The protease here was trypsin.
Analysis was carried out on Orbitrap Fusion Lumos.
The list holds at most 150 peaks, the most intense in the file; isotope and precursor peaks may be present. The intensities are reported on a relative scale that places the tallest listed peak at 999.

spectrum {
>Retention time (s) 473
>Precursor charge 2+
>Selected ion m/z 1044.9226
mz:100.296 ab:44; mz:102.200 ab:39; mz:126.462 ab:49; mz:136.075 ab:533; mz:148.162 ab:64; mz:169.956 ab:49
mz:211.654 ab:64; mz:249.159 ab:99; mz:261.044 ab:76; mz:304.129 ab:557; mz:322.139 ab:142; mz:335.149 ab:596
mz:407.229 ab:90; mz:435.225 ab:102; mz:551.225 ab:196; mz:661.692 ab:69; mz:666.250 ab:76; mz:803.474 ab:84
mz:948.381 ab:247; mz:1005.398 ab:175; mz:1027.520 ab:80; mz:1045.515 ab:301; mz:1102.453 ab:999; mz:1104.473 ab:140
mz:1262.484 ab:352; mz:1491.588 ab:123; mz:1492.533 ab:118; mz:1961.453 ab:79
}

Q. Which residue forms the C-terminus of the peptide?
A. R = arginine.

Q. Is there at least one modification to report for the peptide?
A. Yes, the following: carbamidomethylation on C8 and carbamidomethylation on C17.

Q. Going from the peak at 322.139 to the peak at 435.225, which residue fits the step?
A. The match is leucine or isoleucine (L/I): gap 113.086, residue mass 113.084.

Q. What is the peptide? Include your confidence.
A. GTYLYNDC[Carbamidomethyl]PGPGQDTDC[Carbamidomethyl]R
Estimated probability: 99%

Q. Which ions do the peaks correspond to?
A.
136.075: immonium Y
304.129: b3-H2O
322.139: b3
335.149: y2
407.229: a4
435.225: b4
551.225: y4
666.250: y5
948.381: y8
1005.398: y9
1102.453: y10
1262.484: y11

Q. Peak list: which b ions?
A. b3 and b4.